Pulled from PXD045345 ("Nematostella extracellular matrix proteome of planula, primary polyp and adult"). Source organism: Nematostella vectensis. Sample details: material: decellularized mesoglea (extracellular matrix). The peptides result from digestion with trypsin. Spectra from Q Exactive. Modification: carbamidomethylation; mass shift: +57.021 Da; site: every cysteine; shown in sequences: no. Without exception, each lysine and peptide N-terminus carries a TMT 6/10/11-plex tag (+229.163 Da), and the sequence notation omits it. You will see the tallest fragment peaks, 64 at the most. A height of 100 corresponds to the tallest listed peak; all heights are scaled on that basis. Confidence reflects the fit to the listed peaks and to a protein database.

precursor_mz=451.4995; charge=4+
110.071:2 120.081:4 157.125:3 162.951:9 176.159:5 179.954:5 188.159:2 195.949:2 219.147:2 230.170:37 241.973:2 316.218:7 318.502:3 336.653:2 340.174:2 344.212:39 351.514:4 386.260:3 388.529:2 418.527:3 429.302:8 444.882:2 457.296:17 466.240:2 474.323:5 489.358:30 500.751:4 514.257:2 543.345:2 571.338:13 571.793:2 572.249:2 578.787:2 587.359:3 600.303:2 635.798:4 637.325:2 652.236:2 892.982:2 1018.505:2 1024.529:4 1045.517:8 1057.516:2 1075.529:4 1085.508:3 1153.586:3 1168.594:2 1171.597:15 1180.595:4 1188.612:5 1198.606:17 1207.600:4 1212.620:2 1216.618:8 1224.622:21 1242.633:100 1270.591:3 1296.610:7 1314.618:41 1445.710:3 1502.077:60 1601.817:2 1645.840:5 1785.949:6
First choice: NLNITSAAFDLK, carrying a calcium ion in place of two protons (+37.947 Da) at an undetermined site
ID confidence: probable
Explained peaks: 489.36 y2, 466.24 y6++, 1018.51 y7, 344.21 b1, 457.30 b2, 571.34 b3, 1314.62 b10, 500.75 y7-H2O++, 1296.61 b10-H2O, 316.22 a1, 429.30 a2, 543.35 a3, 120.08 imm(F), 230.17 tag ion